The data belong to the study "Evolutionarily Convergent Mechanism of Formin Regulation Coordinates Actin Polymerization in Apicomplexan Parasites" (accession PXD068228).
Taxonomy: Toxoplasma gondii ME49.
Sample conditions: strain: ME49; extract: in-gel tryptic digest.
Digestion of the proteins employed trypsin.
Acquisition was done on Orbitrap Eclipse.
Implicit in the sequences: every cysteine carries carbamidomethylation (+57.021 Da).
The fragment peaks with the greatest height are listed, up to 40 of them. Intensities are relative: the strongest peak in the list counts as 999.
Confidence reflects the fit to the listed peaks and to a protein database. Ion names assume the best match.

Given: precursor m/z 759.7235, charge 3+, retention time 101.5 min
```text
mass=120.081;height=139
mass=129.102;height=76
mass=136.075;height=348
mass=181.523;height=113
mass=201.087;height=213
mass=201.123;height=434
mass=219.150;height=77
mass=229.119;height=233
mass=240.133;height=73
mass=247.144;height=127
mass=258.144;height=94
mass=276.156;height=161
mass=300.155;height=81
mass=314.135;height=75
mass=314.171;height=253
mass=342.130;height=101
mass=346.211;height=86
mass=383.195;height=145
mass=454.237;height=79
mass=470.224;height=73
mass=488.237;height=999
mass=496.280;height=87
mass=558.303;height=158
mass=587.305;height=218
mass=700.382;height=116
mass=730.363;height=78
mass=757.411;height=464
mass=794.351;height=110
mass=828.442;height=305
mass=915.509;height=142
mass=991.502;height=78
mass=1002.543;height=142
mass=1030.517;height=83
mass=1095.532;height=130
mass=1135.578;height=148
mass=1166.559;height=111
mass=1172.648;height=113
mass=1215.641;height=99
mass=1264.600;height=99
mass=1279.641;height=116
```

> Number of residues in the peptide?
22 residues long.

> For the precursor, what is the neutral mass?
With 1.00728 as the proton mass, (m/z − 1.00728) × 3 = 2276.149 Da.

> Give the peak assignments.
276.156,y2+ +EK
488.237,y4+ +PD
587.305,y5+ +V
700.382,y6+ +L
757.411,y7+ +G
828.442,y8+ +A
991.502,y9+ +Y
1135.578,y11+ +SG
1264.600,y12+ +E
201.087,b2+ +AE
314.171,b3+ +L
129.102,y1-H2O+
258.144,y2-H2O+
470.224,y4-H2O+
1030.517,y10-H2O+
496.280,b5-H2O+
201.123,internal-LS
300.155,internal-LEG
342.130,internal-PDE
136.075,Imm-Y

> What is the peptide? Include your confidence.
AELLSLEGSLESGYAGLVPDEK, probability 0.99

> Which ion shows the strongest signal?
That peak, m/z 488.237, is y4+: the last 4 residues (PDEK), charge 1+.